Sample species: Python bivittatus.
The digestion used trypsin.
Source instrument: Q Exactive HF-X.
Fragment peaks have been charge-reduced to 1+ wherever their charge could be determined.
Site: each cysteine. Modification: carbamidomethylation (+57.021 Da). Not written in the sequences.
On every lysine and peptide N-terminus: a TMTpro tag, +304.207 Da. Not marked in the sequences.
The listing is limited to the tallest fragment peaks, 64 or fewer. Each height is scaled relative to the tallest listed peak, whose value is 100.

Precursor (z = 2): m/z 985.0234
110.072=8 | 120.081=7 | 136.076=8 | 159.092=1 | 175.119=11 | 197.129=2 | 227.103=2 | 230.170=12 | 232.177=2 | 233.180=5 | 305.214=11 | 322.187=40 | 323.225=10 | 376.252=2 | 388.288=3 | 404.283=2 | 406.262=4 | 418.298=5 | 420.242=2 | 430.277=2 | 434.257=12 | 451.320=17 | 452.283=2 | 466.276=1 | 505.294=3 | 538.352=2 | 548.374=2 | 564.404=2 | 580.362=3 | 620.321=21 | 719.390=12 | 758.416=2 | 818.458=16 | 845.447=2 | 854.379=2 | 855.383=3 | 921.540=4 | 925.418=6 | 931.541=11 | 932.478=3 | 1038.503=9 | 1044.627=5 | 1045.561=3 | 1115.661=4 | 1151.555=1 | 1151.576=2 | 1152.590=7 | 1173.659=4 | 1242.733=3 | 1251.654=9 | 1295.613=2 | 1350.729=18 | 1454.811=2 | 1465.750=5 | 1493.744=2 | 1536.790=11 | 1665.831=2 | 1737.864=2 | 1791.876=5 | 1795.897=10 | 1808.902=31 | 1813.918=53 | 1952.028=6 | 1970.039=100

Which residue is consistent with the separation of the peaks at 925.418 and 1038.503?
Gap 113.085: leucine or isoleucine (L/I), residue mass 113.084.

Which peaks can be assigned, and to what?
imm(F) = 120.081; y1 = 175.119; tag ion = 305.214; y2 = 322.187; a1 = 406.262; b1 = 434.257; b2 = 505.294; b3 = 620.321; b4 = 719.390; b5 = 818.458; y7 = 854.379; y8 = 925.418; b6 = 931.541; y9 = 1038.503; b7 = 1044.627; b8 = 1115.661

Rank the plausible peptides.
EADVVILAGTVCDFR [very strong, 99%]

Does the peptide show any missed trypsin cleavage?
Missed sites: 0.

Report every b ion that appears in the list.
b1, b2, b3, b4, b5, b6, b7 and b8.